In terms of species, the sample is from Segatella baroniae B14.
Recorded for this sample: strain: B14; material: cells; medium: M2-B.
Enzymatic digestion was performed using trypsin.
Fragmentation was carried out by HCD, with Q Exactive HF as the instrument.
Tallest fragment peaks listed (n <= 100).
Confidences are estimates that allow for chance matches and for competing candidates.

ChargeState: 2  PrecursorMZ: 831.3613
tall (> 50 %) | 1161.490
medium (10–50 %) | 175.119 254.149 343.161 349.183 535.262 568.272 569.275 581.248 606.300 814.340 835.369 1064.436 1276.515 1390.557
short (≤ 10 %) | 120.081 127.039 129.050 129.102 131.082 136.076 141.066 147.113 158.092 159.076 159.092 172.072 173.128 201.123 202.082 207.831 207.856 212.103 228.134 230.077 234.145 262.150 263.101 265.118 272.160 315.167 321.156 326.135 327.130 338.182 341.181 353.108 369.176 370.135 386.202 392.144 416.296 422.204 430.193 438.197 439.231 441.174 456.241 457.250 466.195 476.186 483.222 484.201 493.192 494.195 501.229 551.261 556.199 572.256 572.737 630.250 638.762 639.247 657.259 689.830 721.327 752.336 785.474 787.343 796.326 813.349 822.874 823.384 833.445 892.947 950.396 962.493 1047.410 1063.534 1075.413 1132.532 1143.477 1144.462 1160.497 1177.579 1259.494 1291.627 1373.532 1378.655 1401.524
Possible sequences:
1. ASINDPNDNDAWSSR: 0.99
Calculated monoisotopic mass: 1660.7077 Da
Precursor mass error: +0.2 ppm
Share of listed intensity explained: 63%
Cleavages seen: 13 of 14
Species: Segatella baroniae
Observed mass: 1660.708 Da
Fragment ions: a2 = 131.082, b2-H2O = 141.066, y1-NH3 = 158.092, b2 = 159.076, immonium W = 159.092, internal SI-CO = 173.128, y1 = 175.119, internal SI = 201.123, internal ND-CO = 202.082, internal PN = 212.103, internal IN = 228.134, internal ND = 230.077, b3-H2O = 254.149, y2 = 262.150, b3 = 272.160, internal SIN = 315.167, internal NDP = 327.130, internal IND = 343.161, y3 = 349.183, b4-NH3 = 369.176, b4 = 386.202, internal SIND = 430.193, internal NDPN = 441.174, b5-H2O = 483.222, b5-NH3 = 484.201, b5 = 501.229, y4 = 535.262, internal PNDND = 556.199, y10-NH3^2 = 572.737, y10^2 = 581.248, y5 = 606.300, y11-NH3^2 = 630.250, y11^2 = 638.762, y6 = 721.327, y7 = 835.369, y8 = 950.396, y9-NH3 = 1047.410, y9 = 1064.436, y10-H2O = 1143.477, y10-NH3 = 1144.462, y10 = 1161.490, y11-NH3 = 1259.494, y11 = 1276.515, y12-NH3 = 1373.532, y12 = 1390.557